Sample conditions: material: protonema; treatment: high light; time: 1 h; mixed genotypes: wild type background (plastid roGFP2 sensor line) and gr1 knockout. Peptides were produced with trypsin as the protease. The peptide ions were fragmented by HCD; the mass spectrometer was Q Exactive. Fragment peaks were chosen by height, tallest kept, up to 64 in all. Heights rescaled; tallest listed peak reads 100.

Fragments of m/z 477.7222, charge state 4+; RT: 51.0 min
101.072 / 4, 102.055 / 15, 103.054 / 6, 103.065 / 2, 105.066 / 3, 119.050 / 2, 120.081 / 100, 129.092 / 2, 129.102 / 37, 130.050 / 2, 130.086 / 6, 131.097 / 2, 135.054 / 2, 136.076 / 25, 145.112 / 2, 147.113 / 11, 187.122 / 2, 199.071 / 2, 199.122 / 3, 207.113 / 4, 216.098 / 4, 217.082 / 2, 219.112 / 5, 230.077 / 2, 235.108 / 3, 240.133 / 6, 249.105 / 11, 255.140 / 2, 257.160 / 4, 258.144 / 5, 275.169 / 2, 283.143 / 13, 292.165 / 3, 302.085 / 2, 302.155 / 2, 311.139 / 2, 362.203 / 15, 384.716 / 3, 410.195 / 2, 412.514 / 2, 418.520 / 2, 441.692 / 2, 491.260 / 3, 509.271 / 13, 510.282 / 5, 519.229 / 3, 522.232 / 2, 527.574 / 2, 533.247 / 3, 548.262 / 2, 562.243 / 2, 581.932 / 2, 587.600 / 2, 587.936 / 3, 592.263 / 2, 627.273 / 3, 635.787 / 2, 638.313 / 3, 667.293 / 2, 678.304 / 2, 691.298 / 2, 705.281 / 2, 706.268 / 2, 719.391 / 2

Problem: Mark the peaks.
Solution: 147.113 y1+ +K | 275.169 y2+ +Q | 362.203 y3+ +S | 509.271 y4+ +F | 255.140 y4++ | 638.313 y5+ +E | 533.247 y13+++ | 587.600 y14+++ +Y | 311.139 b2+ +FY | 592.263 b9++ | 635.787 b10++ +S | 587.936 b14+++ | 129.102 y1-H2O+ | 130.086 y1-NH3+ | 257.160 y2-H2O+ | 258.144 y2-NH3+ | 491.260 y4-H2O+ | 627.273 b10-NH3++ | 691.298 b11-H2O++ | 283.143 a2+ | 199.071 internal-SE-H2O | 207.113 internal-FS-CO | 216.098 internal-SQ | 217.082 internal-SE | 230.077 internal-ND | 235.108 internal-FS | 292.165 internal-YK | 101.072 imm Q | 102.055 imm E | 120.081 imm F | 136.076 imm Y

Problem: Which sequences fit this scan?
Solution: FYKEEEKNDSEFSQK
Confidence: 99%

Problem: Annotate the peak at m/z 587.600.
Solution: m/z 587.600 is labelled y14+++, which refers to the last 14 residues (YKEEEKNDSEFSQK), charge 3+.

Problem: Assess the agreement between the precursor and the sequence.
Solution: With a calculated m/z of 477.7219, the error comes to +0.6 ppm.

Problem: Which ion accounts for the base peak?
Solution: Identity of m/z 120.081: imm F - the immonium ion of phenylalanine.